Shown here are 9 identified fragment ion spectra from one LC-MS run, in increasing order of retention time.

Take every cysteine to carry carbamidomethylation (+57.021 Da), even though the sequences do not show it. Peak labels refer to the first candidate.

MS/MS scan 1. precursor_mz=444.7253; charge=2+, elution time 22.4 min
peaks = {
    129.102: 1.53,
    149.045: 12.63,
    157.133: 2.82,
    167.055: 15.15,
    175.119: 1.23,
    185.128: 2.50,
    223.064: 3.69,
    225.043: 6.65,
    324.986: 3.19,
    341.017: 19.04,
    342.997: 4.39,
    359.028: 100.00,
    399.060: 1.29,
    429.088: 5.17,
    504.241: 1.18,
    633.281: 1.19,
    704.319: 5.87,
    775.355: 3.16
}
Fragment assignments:
* 175.119 = y(1) +R
* 504.241 = y(4) +EAE
* 633.281 = y(5) +E
* 704.319 = y(6) +A
* 775.355 = y(7) +A
* 185.128 = b(2) +LA
* 157.133 = a(2)
Peptide call: LAAEEAER, fairly high

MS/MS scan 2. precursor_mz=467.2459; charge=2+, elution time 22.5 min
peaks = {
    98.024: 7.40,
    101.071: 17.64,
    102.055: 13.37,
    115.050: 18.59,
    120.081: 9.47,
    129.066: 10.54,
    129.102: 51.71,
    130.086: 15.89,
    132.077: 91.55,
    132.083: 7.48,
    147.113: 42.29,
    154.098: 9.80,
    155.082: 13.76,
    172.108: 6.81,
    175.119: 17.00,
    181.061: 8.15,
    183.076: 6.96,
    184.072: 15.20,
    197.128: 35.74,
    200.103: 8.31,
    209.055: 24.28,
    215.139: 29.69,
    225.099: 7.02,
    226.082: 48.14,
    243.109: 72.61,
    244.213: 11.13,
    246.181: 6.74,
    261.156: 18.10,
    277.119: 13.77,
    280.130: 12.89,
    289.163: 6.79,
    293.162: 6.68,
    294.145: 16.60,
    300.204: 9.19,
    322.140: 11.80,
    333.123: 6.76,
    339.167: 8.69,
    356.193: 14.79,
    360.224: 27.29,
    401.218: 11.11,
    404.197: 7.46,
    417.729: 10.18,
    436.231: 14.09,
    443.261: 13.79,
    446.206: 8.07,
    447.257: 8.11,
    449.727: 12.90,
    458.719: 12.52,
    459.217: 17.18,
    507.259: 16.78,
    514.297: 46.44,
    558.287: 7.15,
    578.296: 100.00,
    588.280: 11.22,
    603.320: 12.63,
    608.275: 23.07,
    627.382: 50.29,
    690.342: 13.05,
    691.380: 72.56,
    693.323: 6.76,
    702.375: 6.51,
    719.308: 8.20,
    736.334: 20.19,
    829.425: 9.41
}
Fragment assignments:
* 147.113 = y(1) +K
* 246.181 = y(2) +V
* 360.224 = y(3) +N
* 507.259 = y(4) +M(+15.99)
* 578.296 = y(5) +A
* 691.380 = y(6) +I
* 243.109 = b(2) +NQ
* 356.193 = b(3) +I
* 129.102 = y(1)-H2O
* 130.086 = y(1)-NH3
* 443.261 = y(4)-CH4SO
* 514.297 = y(5)-CH4SO
* 627.382 = y(6)-CH4SO
* 225.099 = b(2)-H2O
* 226.082 = b(2)-NH3
* 339.167 = b(3)-NH3
* 333.123 = internal AM(+15.99)N
* 446.206 = internal IAM(+15.99)N
* 101.071 = imm. Q
Peptide call: NQIAM(+15.99)NVK, high

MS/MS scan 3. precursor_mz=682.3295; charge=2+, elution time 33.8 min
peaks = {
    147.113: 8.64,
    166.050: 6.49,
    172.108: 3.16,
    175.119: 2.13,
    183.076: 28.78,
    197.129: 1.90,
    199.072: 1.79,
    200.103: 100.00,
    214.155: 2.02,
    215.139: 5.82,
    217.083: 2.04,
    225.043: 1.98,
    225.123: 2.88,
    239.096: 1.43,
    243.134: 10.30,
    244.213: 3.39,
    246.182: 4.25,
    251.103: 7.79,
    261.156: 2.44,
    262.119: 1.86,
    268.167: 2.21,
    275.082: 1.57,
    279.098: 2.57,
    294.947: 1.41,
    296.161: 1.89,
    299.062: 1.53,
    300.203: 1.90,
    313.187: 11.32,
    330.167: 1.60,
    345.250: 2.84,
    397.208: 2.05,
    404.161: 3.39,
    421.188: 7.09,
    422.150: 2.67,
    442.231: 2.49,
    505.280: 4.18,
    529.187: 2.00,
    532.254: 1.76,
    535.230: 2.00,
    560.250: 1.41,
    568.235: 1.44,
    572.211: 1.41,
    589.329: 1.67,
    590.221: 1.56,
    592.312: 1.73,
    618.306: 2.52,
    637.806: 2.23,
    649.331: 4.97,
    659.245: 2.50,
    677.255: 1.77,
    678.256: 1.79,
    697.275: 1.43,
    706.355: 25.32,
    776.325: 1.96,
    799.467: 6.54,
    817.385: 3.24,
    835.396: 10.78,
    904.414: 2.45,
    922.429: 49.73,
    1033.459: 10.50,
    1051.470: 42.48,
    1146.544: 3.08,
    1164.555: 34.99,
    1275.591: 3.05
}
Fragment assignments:
* 147.113 = y(1) +K
* 246.182 = y(2) +V
* 345.250 = y(3) +V
* 505.280 = y(4) +C
* 592.312 = y(5) +S
* 649.331 = y(6) +G
* 706.355 = y(7) +G
* 835.396 = y(8) +E
* 922.429 = y(9) +S
* 1051.470 = y(10) +E
* 1164.555 = y(11) +I
* 200.103 = b(2) +AQ
* 313.187 = b(3) +I
* 442.231 = b(4) +E
* 817.385 = y(8)-H2O
* 904.414 = y(9)-H2O
* 1033.459 = y(10)-H2O
* 1146.544 = y(11)-H2O
* 1275.591 = y(12)-NH3
* 637.806 = y(12)-H2O^2
* 183.076 = b(2)-NH3
* 296.161 = b(3)-NH3
* 172.108 = a(2)
* 199.072 = internal ES-H2O
* 215.139 = internal IE-CO
* 217.083 = internal ES
* 225.123 = internal IE-H2O
* 243.134 = internal IE
* 330.167 = internal IES
* 404.161 = internal GSCV
Peptide call: AQIESEGGSCVVK, high

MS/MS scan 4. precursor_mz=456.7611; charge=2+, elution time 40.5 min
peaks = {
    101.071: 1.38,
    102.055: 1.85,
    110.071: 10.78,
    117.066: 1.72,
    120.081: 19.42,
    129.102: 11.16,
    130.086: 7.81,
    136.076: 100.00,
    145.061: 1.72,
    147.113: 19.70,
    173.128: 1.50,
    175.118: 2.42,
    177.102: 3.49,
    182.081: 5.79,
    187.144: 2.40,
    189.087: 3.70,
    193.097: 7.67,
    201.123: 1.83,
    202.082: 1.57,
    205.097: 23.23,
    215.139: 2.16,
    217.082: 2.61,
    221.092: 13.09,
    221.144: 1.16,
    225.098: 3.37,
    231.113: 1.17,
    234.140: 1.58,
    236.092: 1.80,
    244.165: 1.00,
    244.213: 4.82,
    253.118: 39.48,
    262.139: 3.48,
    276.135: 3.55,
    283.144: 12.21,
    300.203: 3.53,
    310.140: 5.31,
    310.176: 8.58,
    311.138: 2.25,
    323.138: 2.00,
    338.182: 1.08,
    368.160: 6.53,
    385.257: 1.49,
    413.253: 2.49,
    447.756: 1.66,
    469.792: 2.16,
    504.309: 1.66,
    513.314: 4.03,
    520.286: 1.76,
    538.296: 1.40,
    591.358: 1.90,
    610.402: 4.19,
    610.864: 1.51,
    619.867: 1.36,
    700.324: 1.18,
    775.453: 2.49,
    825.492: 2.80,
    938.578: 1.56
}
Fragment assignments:
* 147.113 = y(1) +K
* 262.139 = y(2) +D
* 775.453 = y(7)
* 225.098 = b(2) +HS
* 338.182 = b(3) +I
* 538.296 = b(5) +LS
* 129.102 = y(1)-H2O
* 130.086 = y(1)-NH3
* 520.286 = b(5)-H2O
* 447.756 = p-H2O^2
* 110.071 = imm. H
Peptide call: HSILSIDK, fairly high
Probably mixed in: SETIISQPKPIR [z=3] - y(1) 175.118, b(2) 217.082, y(3) 385.257, y(5) 610.402, y(7) 825.492, y(8) 938.578

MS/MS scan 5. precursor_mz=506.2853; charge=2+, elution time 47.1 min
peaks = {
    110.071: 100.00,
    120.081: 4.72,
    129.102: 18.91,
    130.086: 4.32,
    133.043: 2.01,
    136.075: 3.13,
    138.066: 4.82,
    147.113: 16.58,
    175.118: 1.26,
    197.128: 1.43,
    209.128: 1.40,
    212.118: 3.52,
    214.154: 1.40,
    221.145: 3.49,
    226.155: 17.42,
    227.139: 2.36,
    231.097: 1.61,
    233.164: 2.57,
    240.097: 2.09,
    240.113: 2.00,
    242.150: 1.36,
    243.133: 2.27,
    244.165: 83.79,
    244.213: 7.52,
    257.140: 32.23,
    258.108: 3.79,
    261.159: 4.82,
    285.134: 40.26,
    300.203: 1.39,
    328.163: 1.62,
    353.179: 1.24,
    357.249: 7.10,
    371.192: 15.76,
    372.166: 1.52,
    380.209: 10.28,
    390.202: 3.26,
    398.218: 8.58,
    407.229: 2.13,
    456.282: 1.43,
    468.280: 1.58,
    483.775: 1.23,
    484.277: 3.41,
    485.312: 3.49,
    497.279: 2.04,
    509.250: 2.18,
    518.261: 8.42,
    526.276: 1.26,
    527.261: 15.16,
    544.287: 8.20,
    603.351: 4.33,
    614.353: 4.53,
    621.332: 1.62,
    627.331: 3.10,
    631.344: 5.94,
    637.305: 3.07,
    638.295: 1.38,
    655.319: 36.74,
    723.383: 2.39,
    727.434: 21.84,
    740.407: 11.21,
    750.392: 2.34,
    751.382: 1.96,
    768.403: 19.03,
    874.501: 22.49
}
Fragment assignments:
* 147.113 = y(1) +K
* 244.165 = y(2) +P
* 357.249 = y(3) +L
* 485.312 = y(4) +Q
* 614.353 = y(5) +E
* 727.434 = y(6) +L
* 874.501 = y(7) +F
* 285.134 = b(2) +HF
* 398.218 = b(3) +L
* 527.261 = b(4) +E
* 655.319 = b(5) +Q
* 328.163 = b(5)^2
* 768.403 = b(6) +L
* 129.102 = y(1)-H2O
* 130.086 = y(1)-NH3
* 226.155 = y(2)-H2O
* 227.139 = y(2)-NH3
* 468.280 = y(4)-NH3
* 380.209 = b(3)-H2O
* 509.250 = b(4)-H2O
* 637.305 = b(5)-H2O
* 638.295 = b(5)-NH3
* 750.392 = b(6)-H2O
* 751.382 = b(6)-NH3
* 257.140 = a(2)
* 740.407 = a(6)
* 497.279 = p-H2O^2
* 214.154 = internal QL-CO
* 233.164 = internal FL-CO
* 240.097 = internal EQ-H2O
* 242.150 = internal QL
* 243.133 = internal LE
* 258.108 = internal EQ
* 261.159 = internal FL
* 353.179 = internal LEQ-H2O
* 371.192 = internal LEQ
* 390.202 = internal FLE
* 484.277 = internal LEQL
* 518.261 = internal FLEQ
* 110.071 = imm. H
* 120.081 = imm. F
Peptide call: HFLEQLPK, high

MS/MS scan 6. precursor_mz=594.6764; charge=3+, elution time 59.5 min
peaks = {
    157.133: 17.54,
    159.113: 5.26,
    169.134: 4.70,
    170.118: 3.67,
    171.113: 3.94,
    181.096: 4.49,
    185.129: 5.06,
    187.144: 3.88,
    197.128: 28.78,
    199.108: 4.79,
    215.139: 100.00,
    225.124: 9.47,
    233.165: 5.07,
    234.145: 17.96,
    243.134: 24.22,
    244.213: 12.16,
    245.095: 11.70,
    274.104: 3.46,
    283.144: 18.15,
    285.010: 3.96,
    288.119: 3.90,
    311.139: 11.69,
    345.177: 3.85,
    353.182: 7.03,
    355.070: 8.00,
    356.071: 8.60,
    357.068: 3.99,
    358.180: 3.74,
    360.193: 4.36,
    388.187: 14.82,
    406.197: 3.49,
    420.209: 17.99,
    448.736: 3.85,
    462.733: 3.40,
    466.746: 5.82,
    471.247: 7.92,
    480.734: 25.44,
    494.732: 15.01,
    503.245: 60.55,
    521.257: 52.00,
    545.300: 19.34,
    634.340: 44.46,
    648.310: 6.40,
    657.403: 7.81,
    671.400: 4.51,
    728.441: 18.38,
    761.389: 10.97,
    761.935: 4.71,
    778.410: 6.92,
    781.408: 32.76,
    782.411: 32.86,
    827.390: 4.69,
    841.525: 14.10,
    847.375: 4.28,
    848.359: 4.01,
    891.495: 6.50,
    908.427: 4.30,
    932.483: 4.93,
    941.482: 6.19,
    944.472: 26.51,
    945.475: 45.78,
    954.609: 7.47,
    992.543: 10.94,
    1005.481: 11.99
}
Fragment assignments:
* 657.403 = y(6)
* 728.441 = y(7) +A
* 841.525 = y(8) +I
* 954.609 = y(9) +L
* 243.134 = b(2) +EI
* 761.935 = y(15)-NH3^2
* 225.124 = b(2)-H2O
* 353.182 = b(3)-H2O
* 215.139 = a(2)
* 274.104 = internal GSE
Peptide call: EIQAGSEILIASGRPLK, fairly high
Probably mixed in: EIYFITGESK [z=2] - y(2) 234.145, b(3) 406.197, y(4) 420.209, y(5) 521.257, y(6) 634.340, y(7) 781.408, y(8) 944.472

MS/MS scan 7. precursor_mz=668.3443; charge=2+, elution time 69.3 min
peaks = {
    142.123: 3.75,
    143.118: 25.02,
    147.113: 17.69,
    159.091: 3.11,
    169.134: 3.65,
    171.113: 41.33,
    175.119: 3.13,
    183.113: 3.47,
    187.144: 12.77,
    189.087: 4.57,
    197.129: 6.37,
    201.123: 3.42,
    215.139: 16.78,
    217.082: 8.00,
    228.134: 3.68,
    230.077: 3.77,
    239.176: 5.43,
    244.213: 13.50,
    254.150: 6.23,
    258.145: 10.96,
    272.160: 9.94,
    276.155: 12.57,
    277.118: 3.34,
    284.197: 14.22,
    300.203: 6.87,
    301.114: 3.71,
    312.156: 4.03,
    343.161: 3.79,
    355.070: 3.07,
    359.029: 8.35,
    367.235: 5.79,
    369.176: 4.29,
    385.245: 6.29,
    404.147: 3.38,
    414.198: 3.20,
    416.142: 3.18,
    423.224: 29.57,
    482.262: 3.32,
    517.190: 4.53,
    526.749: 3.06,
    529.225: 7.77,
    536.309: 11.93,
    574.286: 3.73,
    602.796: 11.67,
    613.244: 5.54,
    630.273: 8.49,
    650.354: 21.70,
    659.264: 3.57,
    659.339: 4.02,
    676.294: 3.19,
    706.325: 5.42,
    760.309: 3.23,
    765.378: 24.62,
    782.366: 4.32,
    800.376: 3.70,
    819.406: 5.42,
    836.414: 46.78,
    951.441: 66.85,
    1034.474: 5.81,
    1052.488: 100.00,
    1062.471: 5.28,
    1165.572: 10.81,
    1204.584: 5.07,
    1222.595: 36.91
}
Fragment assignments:
* 147.113 = y(1) +K
* 276.155 = y(2) +E
* 423.224 = y(3) +F
* 536.309 = y(4) +L
* 650.354 = y(5) +N
* 765.378 = y(6) +D
* 836.414 = y(7) +A
* 951.441 = y(8) +D
* 1052.488 = y(9) +T
* 526.749 = y(9)^2
* 1165.572 = y(10) +L
* 1222.595 = y(11) +G
* 171.113 = b(2) +LG
* 284.197 = b(3) +L
* 385.245 = b(4) +T
* 800.376 = b(8)
* 258.145 = y(2)-H2O
* 1034.474 = y(9)-H2O
* 574.286 = y(10)-H2O^2
* 1204.584 = y(11)-H2O
* 602.796 = y(11)-H2O^2
* 367.235 = b(4)-H2O
* 482.262 = b(5)-H2O
* 782.366 = b(8)-H2O
* 143.118 = a(2)
* 659.339 = p-H2O^2
* 187.144 = internal LT-CO
* 189.087 = internal TD-CO
* 197.129 = internal LT-H2O
* 215.139 = internal LT
* 217.082 = internal TD
* 228.134 = internal NL
* 230.077 = internal DN
* 254.150 = internal GLT-H2O
* 272.160 = internal GLT
* 277.118 = internal FE
* 301.114 = internal ADN
* 343.161 = internal DNL
* 414.198 = internal ADNL
* 416.142 = internal DADN
Peptide call: LGLTDADNLFEK, high

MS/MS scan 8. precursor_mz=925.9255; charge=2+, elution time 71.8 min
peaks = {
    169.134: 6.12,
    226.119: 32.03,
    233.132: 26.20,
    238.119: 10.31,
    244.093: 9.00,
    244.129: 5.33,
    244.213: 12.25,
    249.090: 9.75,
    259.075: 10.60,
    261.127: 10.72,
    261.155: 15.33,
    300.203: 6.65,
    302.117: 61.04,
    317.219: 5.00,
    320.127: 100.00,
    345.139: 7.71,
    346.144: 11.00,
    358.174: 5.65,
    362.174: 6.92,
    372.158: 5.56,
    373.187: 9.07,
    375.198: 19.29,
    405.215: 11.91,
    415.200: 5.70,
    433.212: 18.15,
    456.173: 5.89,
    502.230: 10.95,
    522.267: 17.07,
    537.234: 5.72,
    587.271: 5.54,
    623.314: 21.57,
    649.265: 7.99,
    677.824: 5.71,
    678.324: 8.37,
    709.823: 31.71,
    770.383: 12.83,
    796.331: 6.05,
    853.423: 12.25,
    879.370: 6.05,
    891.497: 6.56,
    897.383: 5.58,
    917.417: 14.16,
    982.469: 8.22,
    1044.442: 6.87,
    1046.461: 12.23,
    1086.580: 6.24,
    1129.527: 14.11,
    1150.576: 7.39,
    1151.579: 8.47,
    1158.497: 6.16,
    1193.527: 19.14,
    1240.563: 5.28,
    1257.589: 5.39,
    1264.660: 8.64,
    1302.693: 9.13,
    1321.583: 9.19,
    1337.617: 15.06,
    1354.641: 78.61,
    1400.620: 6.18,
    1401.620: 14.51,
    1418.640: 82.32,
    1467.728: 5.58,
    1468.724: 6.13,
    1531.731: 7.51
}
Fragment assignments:
* 261.155 = y(2) +NK
* 375.198 = y(3) +N
* 522.267 = y(4) +F
* 623.314 = y(5) +T
* 770.383 = y(6) +F
* 917.417 = y(7) +M(+15.99)
* 1046.461 = y(8) +E
* 1193.527 = y(9) +F
* 1321.583 = y(10) +Q
* 1418.640 = y(11) +P
* 709.823 = y(11)^2
* 1531.731 = y(12) +L
* 320.127 = b(3) +ATM(+15.99)
* 433.212 = b(4) +L
* 244.129 = y(2)-NH3
* 358.174 = y(3)-NH3
* 853.423 = y(7)-CH4SO
* 982.469 = y(8)-CH4SO
* 1129.527 = y(9)-CH4SO
* 1257.589 = y(10)-CH4SO
* 1354.641 = y(11)-CH4SO
* 1400.620 = y(11)-H2O
* 1401.620 = y(11)-NH3
* 677.824 = y(11)-CH4SO^2
* 1467.728 = y(12)-CH4SO
* 302.117 = b(3)-H2O
* 415.200 = b(4)-H2O
* 405.215 = a(4)
* 226.119 = internal PQ
* 233.132 = internal M(+15.99)L-CO
* 249.090 = internal TM(+15.99)
* 261.127 = internal M(+15.99)L
* 362.174 = internal TM(+15.99)L
* 373.187 = internal PQF
* 502.230 = internal PQFE
* 649.265 = internal PQFEM(+15.99)
* 796.331 = internal PQFEM(+15.99)F
* 678.324 = y(11)-CH4SO^2 isotope
* 1468.724 = y(12)-CH4SO isotope
Peptide call: ATM(+15.99)LPQFEM(+15.99)FTFNNK, high

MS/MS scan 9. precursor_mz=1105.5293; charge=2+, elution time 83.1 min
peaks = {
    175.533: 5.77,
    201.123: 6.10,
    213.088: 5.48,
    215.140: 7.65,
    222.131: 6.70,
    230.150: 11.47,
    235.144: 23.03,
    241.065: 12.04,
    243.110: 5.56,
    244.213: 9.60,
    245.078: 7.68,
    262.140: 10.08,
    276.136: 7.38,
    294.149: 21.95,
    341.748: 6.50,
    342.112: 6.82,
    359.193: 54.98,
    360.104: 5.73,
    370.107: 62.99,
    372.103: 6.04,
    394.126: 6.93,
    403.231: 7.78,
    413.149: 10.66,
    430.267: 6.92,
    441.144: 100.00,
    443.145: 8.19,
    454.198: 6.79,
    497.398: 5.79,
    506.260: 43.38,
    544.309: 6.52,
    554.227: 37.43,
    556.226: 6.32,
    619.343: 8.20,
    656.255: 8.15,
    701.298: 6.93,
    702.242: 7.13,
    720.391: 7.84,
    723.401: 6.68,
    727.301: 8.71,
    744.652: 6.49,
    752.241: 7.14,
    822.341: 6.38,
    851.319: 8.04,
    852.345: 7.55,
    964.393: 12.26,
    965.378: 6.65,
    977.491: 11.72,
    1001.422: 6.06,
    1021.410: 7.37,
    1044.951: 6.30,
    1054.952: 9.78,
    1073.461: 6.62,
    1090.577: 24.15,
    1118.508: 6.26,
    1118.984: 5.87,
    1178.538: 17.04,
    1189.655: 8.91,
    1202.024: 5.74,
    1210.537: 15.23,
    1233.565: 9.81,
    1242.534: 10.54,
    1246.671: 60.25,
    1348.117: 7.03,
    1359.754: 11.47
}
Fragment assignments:
* 262.140 = y(2) +DK
* 359.193 = y(3) +P
* 506.260 = y(4) +F
* 619.343 = y(5) +I
* 720.391 = y(6) +T
* 977.491 = y(8) +EQ
* 1090.577 = y(9) +L
* 1189.655 = y(10) +V
* 1246.671 = y(11) +G
* 1359.754 = y(12) +I
* 964.393 = b(8)
* 1021.410 = b(9) +G
* 1233.565 = b(11) +VL
* 235.144 = a(2)
* 360.104 = internal DDE
* 394.126 = internal YDD
Peptide call: VYDDEDNIGVLEQTIFPDK, high

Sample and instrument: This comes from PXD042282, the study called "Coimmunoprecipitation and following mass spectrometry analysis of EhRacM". The biological source of the sample is Entamoeba histolytica HM-1:IMSS. The study asks which proteins bind the Rho small GTPase EhRacM, a negative regulator of macropinocytosis in Entamoeba histolytica. HA-tagged EhRacM and an empty HA vector (mock) were expressed in trophozoites, crosslinked, and immunoprecipitated with anti-HA. Three independent co-IP pairs were analysed by shotgun proteomics. Conditions of this sample: strain: HM-1:IMSS; material: trophozoites; genotype: HA-EhRacM overexpression; treatment: DSP crosslinking; medium: BIS medium; extract: anti-HA co-immunoprecipitation eluate. The protease used was trypsin. Data were collected on Orbitrap Fusion Lumos.